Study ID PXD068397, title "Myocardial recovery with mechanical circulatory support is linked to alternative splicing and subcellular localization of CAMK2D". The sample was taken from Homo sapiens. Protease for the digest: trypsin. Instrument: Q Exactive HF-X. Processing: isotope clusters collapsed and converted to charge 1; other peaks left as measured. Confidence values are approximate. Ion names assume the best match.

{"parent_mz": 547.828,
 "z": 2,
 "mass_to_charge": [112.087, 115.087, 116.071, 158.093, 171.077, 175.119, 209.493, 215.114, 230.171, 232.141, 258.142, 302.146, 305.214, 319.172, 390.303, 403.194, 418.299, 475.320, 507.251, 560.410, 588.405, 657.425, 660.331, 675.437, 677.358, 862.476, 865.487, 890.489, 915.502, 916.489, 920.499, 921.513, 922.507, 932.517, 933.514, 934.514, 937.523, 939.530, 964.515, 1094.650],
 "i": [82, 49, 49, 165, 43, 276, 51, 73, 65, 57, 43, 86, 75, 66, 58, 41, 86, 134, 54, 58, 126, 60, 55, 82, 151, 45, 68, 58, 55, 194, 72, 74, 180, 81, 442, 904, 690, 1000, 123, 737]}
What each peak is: 175.12 (y1), 232.14 (y2), 319.17 (y3), 507.25 (y5), 677.36 (y7), 418.30 (b1), 475.32 (b2), 588.41 (b3), 675.44 (b4), 158.09 (y1-NH3), 215.11 (y2-NH3), 302.15 (y3-NH3), 403.19 (y4-NH3), 660.33 (y7-NH3), 657.43 (b4-H2O), 390.30 (a1), 560.41 (a3), 1094.65 (parent), 112.09 (immonium R-NH3), 305.21 (intact tag)
Likeliest peptide: (+304.21)-LGLSTSGR 99%
Modified residues: a TMTpro tag on the N-terminus
Bond coverage: 7 of 7
Source protein: Titin (TTN, Q8WZ42)
Taxon: Homo sapiens
Neutral mass: 1093.641 Da
Peptide ends: one end was not made by the enzyme
Order not fixed by the main ion series: none